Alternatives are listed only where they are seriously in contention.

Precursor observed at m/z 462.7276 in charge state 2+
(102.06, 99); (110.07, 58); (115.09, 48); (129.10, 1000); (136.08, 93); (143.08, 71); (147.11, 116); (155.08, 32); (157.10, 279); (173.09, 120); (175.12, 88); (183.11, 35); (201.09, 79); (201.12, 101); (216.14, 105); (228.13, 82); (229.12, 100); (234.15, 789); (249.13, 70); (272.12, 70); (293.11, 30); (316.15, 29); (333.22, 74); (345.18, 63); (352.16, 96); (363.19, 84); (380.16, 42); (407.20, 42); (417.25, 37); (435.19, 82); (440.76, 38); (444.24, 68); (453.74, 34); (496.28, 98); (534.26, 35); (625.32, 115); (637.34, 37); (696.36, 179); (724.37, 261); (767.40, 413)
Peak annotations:
y1 +R 175.12
y3 +LE 417.25
y5 +GY 637.34
y6 +S 724.37
b2 +AE 201.09
a2 173.09
E immonium 102.06
Y immonium 136.08
Hits:
1. AESGYLER | 0.90
Mods: none
Formula: C39H61N11O15
Matched intensity: 15%
Source protein: Chromosome partition protein Smc (smc, A0A8S0WHI2)
Taxon: Acididesulfobacillus acetoxydans
Observed mass: 923.441 Da
Looks chimeric with: GVAAEYVSK, charge 2, m/z 462.25; its peaks: y1 147.11, b2 157.10, b3 228.13, y2 234.15, y3 333.22, y4 496.28, y5 625.32, y6 696.36, y7 767.40

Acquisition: Sampled organism(s): Acididesulfobacillus acetoxydans. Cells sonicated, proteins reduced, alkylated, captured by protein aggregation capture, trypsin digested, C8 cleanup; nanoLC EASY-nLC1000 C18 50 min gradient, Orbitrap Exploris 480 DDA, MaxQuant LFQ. Conditions of this sample: strain: DSM 29876; material: cells; medium: anoxic basal medium with glycerol and yeast extract; time: mid-exponential phase; treatment: nitrate as electron acceptor (20 mM nitrate). The peptides come from proteins digested with trypsin. Run on Orbitrap Exploris 480, fragmented with HCD.